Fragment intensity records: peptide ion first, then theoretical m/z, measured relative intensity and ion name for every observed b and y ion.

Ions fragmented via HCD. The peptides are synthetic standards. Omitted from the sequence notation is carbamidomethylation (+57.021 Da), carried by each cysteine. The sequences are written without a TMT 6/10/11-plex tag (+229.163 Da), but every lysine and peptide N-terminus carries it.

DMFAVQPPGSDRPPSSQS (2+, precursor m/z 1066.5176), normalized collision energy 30
[345.197,260] b1
[476.238,170] b2
[505.225,20] y5
[602.278,170] y6
[606.286,20] y12++
[623.306,300] b3
[694.343,509] b4
[758.379,240] y7
[765.882,80] b12++
[793.412,559] b5
[906.451,30] b15++
[921.470,979] b6
[949.967,30] b16++
[960.438,10] y9
[1013.996,90] b17++
[1017.460,40] y10
[1018.523,30] b7
[1114.512,130] y11
[1211.565,999] y12
[1339.624,190] y13
[1374.656,50] b11
[1438.692,120] y14
[1509.729,100] y15
[1530.757,20] b12
[1656.798,40] y16
[1787.838,30] y17

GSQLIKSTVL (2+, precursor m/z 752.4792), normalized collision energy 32
[231.170,20] y2
[287.192,70] b1
[374.224,70] b2
[502.282,110] b3
[543.358,340] b6++
[586.874,240] b7++
[615.366,210] b4
[637.398,749] b8++
[686.932,999] b9++
[728.450,190] b5
[776.508,180] y5
[889.592,90] y6
[1002.676,40] y7
[1130.735,30] y8
[1217.767,50] y9

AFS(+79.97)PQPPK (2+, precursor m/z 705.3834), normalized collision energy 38
[301.207,410] b1
[376.276,629] y1
[448.276,210] b2
[473.328,350] y2
[570.381,999] y3
[698.440,30] y4
[795.493,100] y5
[840.385,20] b5

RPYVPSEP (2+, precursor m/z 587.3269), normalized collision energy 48
[116.071,999] y1
[332.145,30] y3
[373.232,90] b4++
[386.271,410] b1
[421.758,110] b5++
[429.198,40] y4
[465.274,70] b6++
[483.324,50] b2
[646.387,200] b3
[745.456,100] b4
[929.541,20] b6

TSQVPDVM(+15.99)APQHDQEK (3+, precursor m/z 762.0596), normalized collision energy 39
[331.218,100] b1
[376.276,270] y1
[418.250,90] b2
[443.235,460] y5++
[505.318,180] y2
[507.264,20] y6++
[546.308,629] b3
[555.791,380] y7++
[591.309,100] y8++
[633.377,390] y3
[645.377,999] b4
[714.361,50] y10++
[748.404,440] y4
[820.401,30] y12++
[857.457,490] b6
[885.463,270] y5
[956.525,170] b7
[1013.521,40] y6
[1103.560,40] b8
[1110.574,280] y7
[1174.598,30] b9
[1181.611,30] y8